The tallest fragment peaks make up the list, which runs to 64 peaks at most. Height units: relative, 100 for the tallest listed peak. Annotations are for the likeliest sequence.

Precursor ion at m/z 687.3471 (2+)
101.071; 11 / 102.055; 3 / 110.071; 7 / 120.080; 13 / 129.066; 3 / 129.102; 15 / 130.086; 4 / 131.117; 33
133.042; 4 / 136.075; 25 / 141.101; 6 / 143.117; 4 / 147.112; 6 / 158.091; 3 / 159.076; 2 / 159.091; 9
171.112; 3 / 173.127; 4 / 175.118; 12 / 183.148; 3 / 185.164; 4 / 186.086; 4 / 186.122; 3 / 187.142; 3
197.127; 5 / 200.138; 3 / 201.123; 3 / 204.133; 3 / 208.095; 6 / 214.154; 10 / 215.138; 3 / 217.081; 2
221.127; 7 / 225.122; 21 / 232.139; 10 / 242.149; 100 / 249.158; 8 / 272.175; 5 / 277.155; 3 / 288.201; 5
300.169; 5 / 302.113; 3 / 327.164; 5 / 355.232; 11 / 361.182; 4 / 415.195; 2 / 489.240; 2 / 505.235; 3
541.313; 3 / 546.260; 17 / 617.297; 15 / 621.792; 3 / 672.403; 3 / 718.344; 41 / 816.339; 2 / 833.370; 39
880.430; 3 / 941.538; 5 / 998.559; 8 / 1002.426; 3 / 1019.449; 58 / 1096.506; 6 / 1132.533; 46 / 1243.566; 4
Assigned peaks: b2 242.149; y8 1019.449; y9 1132.533; y6 718.344; y7 833.370; b2-NH3 225.122; y4 546.260; y5 617.297; y1 175.118; Q immonium 101.071; b3 355.232; a2 214.154; W immonium 159.091; int IW-CO 272.175; int IW 300.169; y2 361.182; int GQ 186.086; y10-NH3 1243.566; y8-NH3 1002.426; int WD 302.113; y10-H2O++ 621.792; b4 541.313; int AG 129.066; y1-NH3 158.091; int DT 217.081; int IWD 415.195; y3 489.240; y7-NH3 816.339
Rank 1: LQIWDTAGQE[Carbamidomethyl]R
Conf.: medium
Other candidates: LQLWDTAGQE[Carbamidomethyl]R, very low
These differ only by I and L, which have the same mass.
Precursor neutral mass: 1372.680 Da

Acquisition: The analysed material came from Phaeodactylum tricornutum. Cleavage enzyme: trypsin. Which instrument? Q Exactive Plus.